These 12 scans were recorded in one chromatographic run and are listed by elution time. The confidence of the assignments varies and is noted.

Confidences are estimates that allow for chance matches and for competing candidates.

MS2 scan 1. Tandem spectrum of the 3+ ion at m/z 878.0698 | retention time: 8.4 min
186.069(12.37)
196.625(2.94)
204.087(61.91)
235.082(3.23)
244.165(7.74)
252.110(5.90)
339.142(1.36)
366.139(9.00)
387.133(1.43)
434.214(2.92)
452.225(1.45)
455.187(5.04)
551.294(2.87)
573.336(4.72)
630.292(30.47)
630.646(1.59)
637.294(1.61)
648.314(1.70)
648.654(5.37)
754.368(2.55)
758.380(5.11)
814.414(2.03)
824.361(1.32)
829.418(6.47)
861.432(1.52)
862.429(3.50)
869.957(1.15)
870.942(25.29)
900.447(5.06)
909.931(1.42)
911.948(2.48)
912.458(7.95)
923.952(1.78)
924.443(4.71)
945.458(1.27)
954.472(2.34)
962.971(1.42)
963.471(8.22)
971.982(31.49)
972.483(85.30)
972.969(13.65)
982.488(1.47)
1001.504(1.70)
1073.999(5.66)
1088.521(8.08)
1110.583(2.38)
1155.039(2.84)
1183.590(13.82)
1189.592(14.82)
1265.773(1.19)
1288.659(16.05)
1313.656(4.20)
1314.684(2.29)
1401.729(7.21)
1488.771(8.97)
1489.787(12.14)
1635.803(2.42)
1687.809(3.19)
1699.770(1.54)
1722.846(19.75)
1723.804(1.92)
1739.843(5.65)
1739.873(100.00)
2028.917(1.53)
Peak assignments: 1739.873: Y0; 204.087: HexNAc oxonium; 971.982: Y1(2+); 630.292: y(5); 1288.659: y(12); 1189.592: y(11); 366.139: HexHexNAc oxonium; 1488.771: y(14); 1088.521: y(10); 244.165: y(2); 1401.729: y(13); 829.418: y(7); 252.110: b(2); 758.380: y(6); 900.447: y(8); 235.082: b(2)-NH3; 434.214: b(4)-H2O; 551.294: b(5); 1110.583: b(11); 648.314: Y1(3+); 1001.504: y(9); 982.488: b(10); 452.225: b(4); 387.133: int(PC[+57.0215]E); 339.142: b(3)
First choice: N[+892.3172]HSIVTSTAAKPC[+57.0215]EPK - 90%
Modified residues: an N-glycan of composition HexNAc2Hex3 on N1 and carbamidomethylation on C13; Molecular formula: C107H178N24O50S; Mass error: +1.2 ppm; Bond coverage: 11 of 15; Protein: Phytocyanin domain-containing protein (SMACR_01105, A0A8S8ZU43); Organism: Sordaria macrospora; Order not fixed by the main ion series: N1-H2, P12-E14, P15-K16

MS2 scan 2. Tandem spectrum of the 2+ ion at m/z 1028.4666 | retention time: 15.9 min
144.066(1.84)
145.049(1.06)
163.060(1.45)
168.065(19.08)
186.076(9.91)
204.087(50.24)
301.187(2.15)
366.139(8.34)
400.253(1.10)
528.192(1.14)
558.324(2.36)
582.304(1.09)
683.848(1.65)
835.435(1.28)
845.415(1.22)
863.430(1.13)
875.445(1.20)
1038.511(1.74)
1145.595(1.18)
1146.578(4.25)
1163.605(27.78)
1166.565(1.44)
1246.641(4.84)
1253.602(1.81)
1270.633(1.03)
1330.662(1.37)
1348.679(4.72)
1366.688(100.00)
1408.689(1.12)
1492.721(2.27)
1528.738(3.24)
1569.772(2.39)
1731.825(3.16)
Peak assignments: 1366.688: Y1; 204.087: HexNAc oxonium; 1163.605: Y0; 168.065: HexNAc-2H2O oxonium; 186.076: HexNAc-H2O oxonium; 366.139: HexHexNAc oxonium; 1731.825: Y3; 1569.772: Y2; 558.324: y(6); 301.187: y(3); 144.066: HexNAc fragment oxonium; 683.848: Y1(2+); 835.435: y(8); 845.415: b(8)-H2O; 528.192: Hex2HexNAc oxonium; 863.430: b(8); 400.253: y(4); 582.304: Y0(2+)
First choice: LSQYN[+892.3172]GTVGPK - 90%
Modified residues: an N-glycan of composition HexNAc2Hex3 on N5; Molecular formula: C85H138N16O42; Mass error: +1.6 ppm; Bond coverage: 4 of 10; Protein: Gylcosyl hydrolase 115 C-terminal domain-containing protein (SMACR_06373, A0A8S8ZMS3); Organism: Sordaria macrospora; Order not fixed by the main ion series: L1-Q3, Y4-N5, G6-T7, G9-K11

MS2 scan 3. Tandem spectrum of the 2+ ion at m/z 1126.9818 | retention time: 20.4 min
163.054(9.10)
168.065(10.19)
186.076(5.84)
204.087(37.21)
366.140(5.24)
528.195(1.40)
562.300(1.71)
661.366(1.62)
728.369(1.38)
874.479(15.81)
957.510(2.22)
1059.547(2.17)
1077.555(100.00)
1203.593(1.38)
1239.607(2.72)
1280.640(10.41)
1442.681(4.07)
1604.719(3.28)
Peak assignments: 1077.555: Y1; 204.087: HexNAc oxonium; 874.479: Y0; 1280.640: Y2; 168.065: HexNAc-2H2O oxonium; 186.076: HexNAc-H2O oxonium; 366.140: HexHexNAc oxonium; 1442.681: Y3; 1604.719: Y4; 562.300: y(4); 661.366: y(5); 528.195: Hex2HexNAc oxonium; 728.369: b(6)
First choice: VN[+1378.4757]VTQWK - 90%
Modified residues: an N-glycan of composition HexNAc2Hex6 on N2; Molecular formula: C92H149N13O51; Mass error: +1.1 ppm; Bond coverage: 3 of 6; Protein: Glycoside hydrolase family 2 protein (SMACR_00262, A0A8S9A1G0); Organism: Sordaria macrospora; Order not fixed by the main ion series: V1-N2, T4-W6

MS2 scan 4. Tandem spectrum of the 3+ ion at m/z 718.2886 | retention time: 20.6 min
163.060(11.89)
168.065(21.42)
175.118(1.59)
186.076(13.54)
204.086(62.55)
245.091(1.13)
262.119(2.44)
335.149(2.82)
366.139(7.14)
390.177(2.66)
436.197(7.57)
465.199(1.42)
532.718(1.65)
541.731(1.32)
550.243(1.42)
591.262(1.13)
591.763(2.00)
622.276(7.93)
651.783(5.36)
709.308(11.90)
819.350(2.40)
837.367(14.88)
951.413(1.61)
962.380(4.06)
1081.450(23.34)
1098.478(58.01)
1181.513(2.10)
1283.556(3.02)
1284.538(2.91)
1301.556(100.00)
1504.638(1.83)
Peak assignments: 1301.556: Y1; 204.086: HexNAc oxonium; 1098.478: Y0; 168.065: HexNAc-2H2O oxonium; 837.367: y(6); 186.076: HexNAc-H2O oxonium; 709.308: y(5); 622.276: y(4); 436.197: y(3); 366.139: HexHexNAc oxonium; 335.149: y(2); 390.177: b(3); 262.119: b(2); 819.350: y(6)-H2O; 1504.638: Y2; 951.413: y(7); 175.118: y(1); 245.091: b(2)-NH3
First choice: FN[+1054.3700]QSWTC[+57.0215]R - 90%
Modified residues: an N-glycan of composition HexNAc2Hex4 on N2 and carbamidomethylation on C7; Molecular formula: C87H133N17O44S; Mass error: +1.2 ppm; Bond coverage: 7 of 7; Protein: AA1-like domain-containing protein (SMACR_02739, A0A8S9A2D0); Organism: Sordaria macrospora; Order not fixed by the main ion series: none

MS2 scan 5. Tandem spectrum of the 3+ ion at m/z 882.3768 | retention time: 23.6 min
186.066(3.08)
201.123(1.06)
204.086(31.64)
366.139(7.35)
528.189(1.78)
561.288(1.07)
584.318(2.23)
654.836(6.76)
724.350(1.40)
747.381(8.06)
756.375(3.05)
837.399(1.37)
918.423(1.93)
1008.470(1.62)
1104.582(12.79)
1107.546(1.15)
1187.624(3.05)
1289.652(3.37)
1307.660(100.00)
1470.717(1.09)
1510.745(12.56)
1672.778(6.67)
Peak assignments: 1307.660: Y1; 204.086: HexNAc oxonium; 1104.582: Y0; 1510.745: Y2; 747.381: b(6); 366.139: HexHexNAc oxonium; 1672.778: Y3; 584.318: b(5); 528.189: Hex2HexNAc oxonium; 201.123: b(2)
First choice: SIVFHYPN[+1540.5285]K - 90%
Modified residues: an N-glycan of composition HexNAc2Hex7 on N8; Molecular formula: C111H173N15O58; Mass error: +1.4 ppm; Bond coverage: 3 of 8; Protein: superoxide dismutase (SMACR_00396, A0A8S8ZVL3); Organism: Sordaria macrospora; Order not fixed by the main ion series: S1-I2, V3-H5, P7-K9

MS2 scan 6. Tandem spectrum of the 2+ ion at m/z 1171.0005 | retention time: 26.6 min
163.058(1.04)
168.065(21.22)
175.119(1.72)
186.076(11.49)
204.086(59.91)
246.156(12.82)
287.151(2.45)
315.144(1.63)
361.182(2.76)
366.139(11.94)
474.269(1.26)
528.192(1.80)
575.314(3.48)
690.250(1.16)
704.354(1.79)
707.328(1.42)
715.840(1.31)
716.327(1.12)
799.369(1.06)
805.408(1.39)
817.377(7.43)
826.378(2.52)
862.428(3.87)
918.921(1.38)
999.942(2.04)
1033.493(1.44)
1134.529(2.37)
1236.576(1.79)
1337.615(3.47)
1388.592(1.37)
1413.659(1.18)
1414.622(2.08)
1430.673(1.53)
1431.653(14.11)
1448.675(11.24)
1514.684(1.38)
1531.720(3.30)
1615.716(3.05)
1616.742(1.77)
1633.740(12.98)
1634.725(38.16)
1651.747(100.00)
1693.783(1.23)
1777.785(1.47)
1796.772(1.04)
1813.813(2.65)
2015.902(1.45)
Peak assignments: 1651.747: Y1; 204.086: HexNAc oxonium; 168.065: HexNAc-2H2O oxonium; 246.156: y(2); 366.139: HexHexNAc oxonium; 186.076: HexNAc-H2O oxonium; 1448.675: Y0; 862.428: y(8); 575.314: y(5); 361.182: y(3); 826.378: Y1(2+); 287.151: a(2); 1134.529: y(11); 528.192: Hex2HexNAc oxonium; 704.354: y(6); 175.119: y(1); 315.144: b(2); 1033.493: y(10); 805.408: y(7); 474.269: y(4)
First choice: QWTGN[+892.3172]GTETLDAR - 90%
Modified residues: an N-glycan of composition HexNAc2Hex3 on N5; Molecular formula: C94H149N21O48; Mass error: +0.0 ppm; Bond coverage: 10 of 12; Protein: Uncharacterized protein (SMACR_03622, A0A8S9A2C8); Organism: Sordaria macrospora; Order not fixed by the main ion series: Q1-W2, G4-N5

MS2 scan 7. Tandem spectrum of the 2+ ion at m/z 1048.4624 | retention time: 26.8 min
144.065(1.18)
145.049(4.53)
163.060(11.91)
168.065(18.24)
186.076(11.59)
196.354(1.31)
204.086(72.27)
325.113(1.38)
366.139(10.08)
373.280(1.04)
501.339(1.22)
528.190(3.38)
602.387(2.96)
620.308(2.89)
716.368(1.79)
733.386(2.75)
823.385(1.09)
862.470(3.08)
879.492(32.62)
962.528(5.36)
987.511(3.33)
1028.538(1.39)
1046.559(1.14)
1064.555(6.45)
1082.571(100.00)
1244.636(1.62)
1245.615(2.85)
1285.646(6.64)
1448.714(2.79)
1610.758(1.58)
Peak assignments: 1082.571: Y1; 204.086: HexNAc oxonium; 879.492: Y0; 168.065: HexNAc-2H2O oxonium; 186.076: HexNAc-H2O oxonium; 366.139: HexHexNAc oxonium; 1285.646: Y2; 528.190: Hex2HexNAc oxonium; 602.387: y(5); 620.308: b(5); 733.386: b(6); 501.339: y(4); 144.065: HexNAc fragment oxonium; 373.280: y(3)
First choice: N[+1216.4229]YTQLLK - 90%
Modified residues: an N-glycan of composition HexNAc2Hex5 on N1; Molecular formula: C86H142N12O47; Mass error: +0.6 ppm; Bond coverage: 5 of 6; Protein: SSD domain-containing protein (SMACR_00676, A0A8S8ZV52); Organism: Sordaria macrospora; Order not fixed by the main ion series: N1-Y2

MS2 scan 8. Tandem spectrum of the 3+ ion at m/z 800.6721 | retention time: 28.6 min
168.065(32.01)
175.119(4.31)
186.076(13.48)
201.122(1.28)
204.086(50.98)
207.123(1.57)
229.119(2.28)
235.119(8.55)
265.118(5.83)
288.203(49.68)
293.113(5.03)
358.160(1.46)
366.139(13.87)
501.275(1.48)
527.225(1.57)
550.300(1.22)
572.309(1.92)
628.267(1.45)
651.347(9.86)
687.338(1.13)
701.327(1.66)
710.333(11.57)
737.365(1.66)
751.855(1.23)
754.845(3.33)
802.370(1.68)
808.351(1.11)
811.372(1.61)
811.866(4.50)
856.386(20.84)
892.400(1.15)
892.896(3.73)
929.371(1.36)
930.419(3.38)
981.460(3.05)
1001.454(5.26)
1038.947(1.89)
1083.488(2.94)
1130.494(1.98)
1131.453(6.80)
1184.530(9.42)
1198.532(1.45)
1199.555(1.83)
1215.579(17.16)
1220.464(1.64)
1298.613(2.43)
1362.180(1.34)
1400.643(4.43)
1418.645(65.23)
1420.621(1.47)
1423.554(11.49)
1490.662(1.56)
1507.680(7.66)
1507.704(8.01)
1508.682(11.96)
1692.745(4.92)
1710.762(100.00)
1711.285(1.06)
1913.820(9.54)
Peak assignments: 1710.762: Y1; 204.086: HexNAc oxonium; 288.203: y(2); 168.065: HexNAc-2H2O oxonium; 1215.579: y(10); 366.139: HexHexNAc oxonium; 186.076: HexNAc-H2O oxonium; 1508.682: Y0 isotope; 651.347: y(5); 1913.820: Y2; 235.119: int(PH); 1507.680: Y0; 265.118: a(2); 293.113: b(2); 175.119: y(1); 981.460: y(8); 229.119: int(DL); 207.123: int(PH-CO); 527.225: b(4); 628.267: b(5); 1198.532: y(10)-NH3; 201.122: int(DL-CO); 550.300: y(4)
First choice: YEPHTN[+892.3172]DTFDLR - 90%
Modified residues: an N-glycan of composition HexNAc2Hex3 on N6; Molecular formula: C100H150N20O48; Mass error: +1.4 ppm; Bond coverage: 7 of 11; Protein: Uncharacterized protein (SMACR_01511, A0A8S8ZJU7); Organism: Sordaria macrospora; Order not fixed by the main ion series: Y1-E2, P3-H4, N6-D7, F9-D10

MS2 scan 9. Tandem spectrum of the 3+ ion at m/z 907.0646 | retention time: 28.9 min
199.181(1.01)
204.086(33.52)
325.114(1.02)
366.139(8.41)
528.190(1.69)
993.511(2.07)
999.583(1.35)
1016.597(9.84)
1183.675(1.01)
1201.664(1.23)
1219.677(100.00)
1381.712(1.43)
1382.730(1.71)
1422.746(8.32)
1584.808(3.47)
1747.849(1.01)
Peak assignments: none made
First choice: not identified

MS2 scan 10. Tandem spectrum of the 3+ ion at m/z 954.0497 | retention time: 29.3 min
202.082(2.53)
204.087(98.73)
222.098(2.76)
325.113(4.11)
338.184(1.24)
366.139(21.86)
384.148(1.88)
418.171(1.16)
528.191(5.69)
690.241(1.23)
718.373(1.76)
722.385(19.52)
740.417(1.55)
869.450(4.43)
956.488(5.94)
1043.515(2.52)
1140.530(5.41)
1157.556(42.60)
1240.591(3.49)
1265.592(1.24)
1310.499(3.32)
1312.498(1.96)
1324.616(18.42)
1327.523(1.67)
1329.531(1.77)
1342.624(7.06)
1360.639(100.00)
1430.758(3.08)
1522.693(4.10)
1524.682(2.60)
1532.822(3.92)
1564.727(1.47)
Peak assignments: 1360.639: Y1; 204.087: HexNAc oxonium; 1157.556: Y0; 366.139: HexHexNAc oxonium; 722.385: y(6); 956.488: y(8); 528.191: Hex2HexNAc oxonium; 869.450: y(7); 202.082: b(2); 1043.515: y(9); 338.184: y(2); 418.171: b(4)-H2O
First choice: N[+1702.5813]SSFPSSIYR - 90%
Modified residues: an N-glycan of composition HexNAc2Hex8 on N1; Molecular formula: C115H182N16O67; Mass error: -1.9 ppm; Bond coverage: 5 of 9; Protein: SMP-30/Gluconolactonase/LRE-like region domain-containing protein (SMACR_06848, A0A8S8ZPJ0); Organism: Sordaria macrospora; Order not fixed by the main ion series: P5-I8, Y9-R10

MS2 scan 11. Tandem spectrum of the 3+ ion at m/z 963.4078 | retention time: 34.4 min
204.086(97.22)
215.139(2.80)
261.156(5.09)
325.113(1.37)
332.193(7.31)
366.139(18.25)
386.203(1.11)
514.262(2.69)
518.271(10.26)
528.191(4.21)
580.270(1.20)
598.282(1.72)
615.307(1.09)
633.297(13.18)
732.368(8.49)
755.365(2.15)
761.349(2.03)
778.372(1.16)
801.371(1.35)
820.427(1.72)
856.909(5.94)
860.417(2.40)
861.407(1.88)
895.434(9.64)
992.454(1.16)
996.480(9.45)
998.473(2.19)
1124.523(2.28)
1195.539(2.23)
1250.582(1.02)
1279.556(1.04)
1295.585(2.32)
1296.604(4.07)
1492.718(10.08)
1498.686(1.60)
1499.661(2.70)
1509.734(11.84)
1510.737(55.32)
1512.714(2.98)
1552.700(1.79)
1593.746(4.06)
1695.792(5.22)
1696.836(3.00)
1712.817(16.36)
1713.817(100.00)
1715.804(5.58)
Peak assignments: 204.086: HexNAc oxonium; 366.139: HexHexNAc oxonium; 1712.817: Y1; 633.297: y(5); 1509.734: Y0; 518.271: y(4); 895.434: y(7); 996.480: y(8); 732.368: y(6); 332.193: y(3); 856.909: Y1(2+); 261.156: y(2); 528.191: Hex2HexNAc oxonium; 215.139: b(2); 514.262: b(5); 860.417: b(8)-NH3; 755.365: Y0(2+); 761.349: b(7)-NH3; 598.282: b(6)-NH3; 778.372: b(7); 386.203: b(4); 615.307: b(6)
First choice: ITGN[+1378.4757]QTYVDWANK - 90%
Modified residues: an N-glycan of composition HexNAc2Hex6 on N4; Molecular formula: C119H186N20O62; Mass error: -0.0 ppm; Bond coverage: 9 of 12; Protein: Mannan endo-1,6-alpha-mannosidase (SMACR_01656, A0A8S8ZC70); Organism: Sordaria macrospora; Order not fixed by the main ion series: I1-T2, G3-N4, N12-K13

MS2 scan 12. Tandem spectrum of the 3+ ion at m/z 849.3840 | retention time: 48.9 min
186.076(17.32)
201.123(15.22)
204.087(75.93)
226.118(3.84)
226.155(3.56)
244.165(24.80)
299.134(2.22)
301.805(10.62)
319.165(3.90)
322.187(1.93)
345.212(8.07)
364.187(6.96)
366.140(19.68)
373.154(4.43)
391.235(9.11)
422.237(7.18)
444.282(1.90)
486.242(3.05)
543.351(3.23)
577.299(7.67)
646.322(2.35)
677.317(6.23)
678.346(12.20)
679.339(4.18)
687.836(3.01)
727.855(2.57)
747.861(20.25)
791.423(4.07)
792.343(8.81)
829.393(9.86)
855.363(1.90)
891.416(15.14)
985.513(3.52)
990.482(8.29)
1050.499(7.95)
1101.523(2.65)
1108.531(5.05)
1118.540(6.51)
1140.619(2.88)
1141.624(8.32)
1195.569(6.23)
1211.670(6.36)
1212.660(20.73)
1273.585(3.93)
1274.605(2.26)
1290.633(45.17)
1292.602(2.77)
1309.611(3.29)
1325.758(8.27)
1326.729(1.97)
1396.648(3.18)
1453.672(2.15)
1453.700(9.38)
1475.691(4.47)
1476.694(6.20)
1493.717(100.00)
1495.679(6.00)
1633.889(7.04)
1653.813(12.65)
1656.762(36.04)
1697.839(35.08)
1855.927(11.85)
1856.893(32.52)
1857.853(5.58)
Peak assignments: 204.087: HexNAc oxonium; 1290.633: y(12); 1856.893: Y1; 244.165: y(2); 366.140: HexHexNAc oxonium; 186.076: HexNAc-H2O oxonium; 201.123: b(2); 1653.813: Y0; 678.346: y(6); 1453.700: y(13); 391.235: y(3); 577.299: y(5); 364.187: b(3); 791.423: y(7); 226.155: y(2)-H2O; 299.134: int(PSN)
First choice: SLYPSNSN[+892.3172]ITGEFPK - 90%
Modified residues: an N-glycan of composition HexNAc2Hex3 on N8; Molecular formula: C108H168N20O50; Mass error: +3.3 ppm; Bond coverage: 7 of 14; Protein: Attractin/MKLN-like beta-propeller domain-containing protein (SMACR_08932, A0A8S8ZS68); Organism: Sordaria macrospora; Order not fixed by the main ion series: S1-L2, P4-N8, G11-E12, P14-K15

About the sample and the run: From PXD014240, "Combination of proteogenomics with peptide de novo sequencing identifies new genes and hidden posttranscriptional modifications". The sample was sourced from Sordaria macrospora. Recorded for this sample: strain: R19027 (wild type); genotype: wild type; genome: PRJNA391581; material: mycelium; time: 7 days; medium: BMM liquid medium; method: trypsin digestion, pH 8. Proteolytic enzyme: trypsin.